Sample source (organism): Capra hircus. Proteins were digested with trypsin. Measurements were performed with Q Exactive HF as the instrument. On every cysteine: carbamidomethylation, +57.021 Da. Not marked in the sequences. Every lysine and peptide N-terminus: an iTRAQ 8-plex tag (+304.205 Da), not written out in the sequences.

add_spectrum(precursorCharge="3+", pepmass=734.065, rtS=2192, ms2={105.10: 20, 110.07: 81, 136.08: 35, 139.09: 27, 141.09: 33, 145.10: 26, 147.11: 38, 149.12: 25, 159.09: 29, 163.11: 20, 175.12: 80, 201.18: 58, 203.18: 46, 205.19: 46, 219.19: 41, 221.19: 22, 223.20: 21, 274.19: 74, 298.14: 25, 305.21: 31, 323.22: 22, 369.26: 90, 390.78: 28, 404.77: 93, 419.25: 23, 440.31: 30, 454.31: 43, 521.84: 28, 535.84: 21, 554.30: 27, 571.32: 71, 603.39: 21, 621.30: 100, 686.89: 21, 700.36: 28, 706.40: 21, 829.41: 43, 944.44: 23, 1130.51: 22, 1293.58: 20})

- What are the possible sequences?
  KAVYWDEEPAEVR, confident

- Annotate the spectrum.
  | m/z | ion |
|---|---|
| 136.08 | imm Y |
| 159.09 | imm W |
| 175.12 | y1 |
| 274.19 | y2 |
| 298.14 | internal-EPA |
| 369.26 | b1++ |
| 404.77 | b2++ |
| 454.31 | b3++ |
| 535.84 | b4++ |
| 554.30 | y5-NH3 |
| 571.32 | y5 |
| 700.36 | y6 |
| 829.41 | y7 |
| 944.44 | y8 |
| 1130.51 | y9 |
| 1293.58 | y10 |